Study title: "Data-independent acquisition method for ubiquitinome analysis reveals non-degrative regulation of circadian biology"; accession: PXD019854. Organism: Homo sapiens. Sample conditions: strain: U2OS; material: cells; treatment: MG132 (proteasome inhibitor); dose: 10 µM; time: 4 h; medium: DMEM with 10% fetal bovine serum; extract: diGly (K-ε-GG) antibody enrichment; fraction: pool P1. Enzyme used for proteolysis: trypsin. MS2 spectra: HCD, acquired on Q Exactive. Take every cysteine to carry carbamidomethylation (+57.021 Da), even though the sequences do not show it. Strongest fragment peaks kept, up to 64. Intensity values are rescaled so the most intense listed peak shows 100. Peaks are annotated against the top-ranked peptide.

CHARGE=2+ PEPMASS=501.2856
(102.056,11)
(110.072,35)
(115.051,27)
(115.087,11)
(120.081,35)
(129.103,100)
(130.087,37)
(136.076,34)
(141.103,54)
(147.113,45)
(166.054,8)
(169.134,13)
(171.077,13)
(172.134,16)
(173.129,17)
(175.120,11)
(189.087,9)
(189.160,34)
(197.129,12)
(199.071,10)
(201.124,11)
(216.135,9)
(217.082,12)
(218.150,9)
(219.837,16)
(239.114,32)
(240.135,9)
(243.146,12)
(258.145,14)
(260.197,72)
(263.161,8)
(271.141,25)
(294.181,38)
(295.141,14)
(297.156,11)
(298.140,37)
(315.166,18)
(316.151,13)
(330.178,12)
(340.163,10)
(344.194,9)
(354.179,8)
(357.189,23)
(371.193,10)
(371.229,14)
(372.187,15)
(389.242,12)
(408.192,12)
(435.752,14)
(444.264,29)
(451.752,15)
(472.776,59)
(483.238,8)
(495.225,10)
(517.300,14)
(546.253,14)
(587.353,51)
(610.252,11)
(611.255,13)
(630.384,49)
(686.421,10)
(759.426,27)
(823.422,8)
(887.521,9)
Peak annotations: y1 at 147.113; y2 at 260.197; y4 at 517.300; y5 at 630.384; y6 at 759.426; b2 at 243.146; b3 at 372.187; y1-H2O at 129.103; y1-NH3 at 130.087; y3-NH3 at 371.229; b3-H2O at 354.179; a3 at 344.194; LEQ internal at 371.193; immonium E at 102.056
Peptide: KNELEQLK
How sure: weak, 50%
Lower-ranked matches: NKEQEILK, very weak, 35%; NKELEQLK, very weak, 10%